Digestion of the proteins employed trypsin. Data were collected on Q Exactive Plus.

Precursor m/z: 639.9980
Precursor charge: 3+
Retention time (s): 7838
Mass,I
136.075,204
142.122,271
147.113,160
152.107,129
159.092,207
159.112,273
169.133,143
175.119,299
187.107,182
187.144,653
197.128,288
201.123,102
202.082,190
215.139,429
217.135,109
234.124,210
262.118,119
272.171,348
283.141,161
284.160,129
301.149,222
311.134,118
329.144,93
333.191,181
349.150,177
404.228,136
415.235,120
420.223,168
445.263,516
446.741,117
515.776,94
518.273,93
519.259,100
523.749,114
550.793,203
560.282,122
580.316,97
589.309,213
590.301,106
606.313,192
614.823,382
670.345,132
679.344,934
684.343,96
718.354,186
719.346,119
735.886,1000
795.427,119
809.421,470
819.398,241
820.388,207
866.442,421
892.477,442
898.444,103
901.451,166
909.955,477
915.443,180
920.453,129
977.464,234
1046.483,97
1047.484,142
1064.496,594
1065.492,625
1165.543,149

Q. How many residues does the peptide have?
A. A total of 18 residues.

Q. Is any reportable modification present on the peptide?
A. No modifications to list.

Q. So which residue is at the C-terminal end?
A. Residue: arginine (R).

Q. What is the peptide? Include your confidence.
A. VSNFLEQAAEGLVDGGRR
Certainty: 0.99

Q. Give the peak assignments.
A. a2 at 159.112; y1 at 175.119; b2 at 187.107; int. SN at 202.082; int. NF-CO at 234.124; int. NF at 262.118; b3-H2O at 283.141; b3 at 301.149; int. EQA-H2O at 311.134; int. EQA at 329.144; int. SNF at 349.150; y8(2+) at 415.235; y4 at 445.263; y11(2+) at 550.793; y12-NH3(2+) at 606.313; y12(2+) at 614.823; y13-H2O(2+) at 670.345; y13(2+) at 679.344; y14(2+) at 735.886; y15(2+) at 809.421; y16(2+) at 866.442; y17-NH3(2+) at 901.451; y17(2+) at 909.955

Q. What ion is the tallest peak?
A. Ion y14(2+) is the peak at m/z 735.886: the last 14 residues (LEQAAEGLVDGGRR), charge 2+.